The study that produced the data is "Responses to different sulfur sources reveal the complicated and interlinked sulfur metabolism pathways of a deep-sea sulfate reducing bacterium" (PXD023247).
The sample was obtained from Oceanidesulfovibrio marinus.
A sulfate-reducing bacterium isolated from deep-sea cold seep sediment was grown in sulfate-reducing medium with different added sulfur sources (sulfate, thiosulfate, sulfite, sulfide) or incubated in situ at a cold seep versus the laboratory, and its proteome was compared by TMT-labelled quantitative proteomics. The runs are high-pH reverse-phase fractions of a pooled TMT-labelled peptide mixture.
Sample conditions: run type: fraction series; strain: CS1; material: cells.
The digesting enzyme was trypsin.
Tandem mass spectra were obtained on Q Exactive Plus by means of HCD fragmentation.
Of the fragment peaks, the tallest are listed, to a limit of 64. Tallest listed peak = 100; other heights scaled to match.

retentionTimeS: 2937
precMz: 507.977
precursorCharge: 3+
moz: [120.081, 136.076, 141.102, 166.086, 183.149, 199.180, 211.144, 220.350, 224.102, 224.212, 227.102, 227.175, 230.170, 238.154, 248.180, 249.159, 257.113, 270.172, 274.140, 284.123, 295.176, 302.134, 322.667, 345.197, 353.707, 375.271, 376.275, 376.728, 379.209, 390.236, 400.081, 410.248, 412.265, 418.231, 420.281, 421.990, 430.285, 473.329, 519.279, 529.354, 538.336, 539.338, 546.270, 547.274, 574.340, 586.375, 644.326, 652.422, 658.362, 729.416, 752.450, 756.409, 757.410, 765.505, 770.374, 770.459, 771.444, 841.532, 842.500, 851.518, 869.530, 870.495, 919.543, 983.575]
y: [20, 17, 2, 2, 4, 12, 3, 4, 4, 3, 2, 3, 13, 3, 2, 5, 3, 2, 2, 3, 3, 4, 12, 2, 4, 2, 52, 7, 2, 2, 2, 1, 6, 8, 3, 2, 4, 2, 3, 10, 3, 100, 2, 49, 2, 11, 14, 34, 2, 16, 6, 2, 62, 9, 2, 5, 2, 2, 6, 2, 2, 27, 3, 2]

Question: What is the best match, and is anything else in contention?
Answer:
1. [+229.1629]-GMEPLLIYK[+229.1629] 99%

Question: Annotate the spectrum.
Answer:
| m/z | ion |
|---|---|
| 136.076 | imm Y |
| 183.149 | internal PL-CO |
| 199.180 | internal LL-CO |
| 211.144 | internal PL |
| 227.102 | internal EP |
| 227.175 | internal LL |
| 230.170 | tag ion |
| 270.172 | y_2²⁺ |
| 376.275 | y_1 |
| 390.236 | a_2 |
| 418.231 | b_2 |
| 519.279 | a_3 |
| 539.338 | y_2 |
| 547.274 | b_3 |
| 644.326 | b_4 |
| 652.422 | y_3 |
| 729.416 | a_5 |
| 757.410 | b_5 |
| 765.505 | y_4 |
| 842.500 | a_6 |
| 870.495 | b_6 |
| 983.575 | b_7 |

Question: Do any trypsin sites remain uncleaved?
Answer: None were missed.

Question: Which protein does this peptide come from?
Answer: ATP-dependent Clp protease ATP-binding subunit ClpX (clpX, A0A6P1ZF81), residues 402 to 410.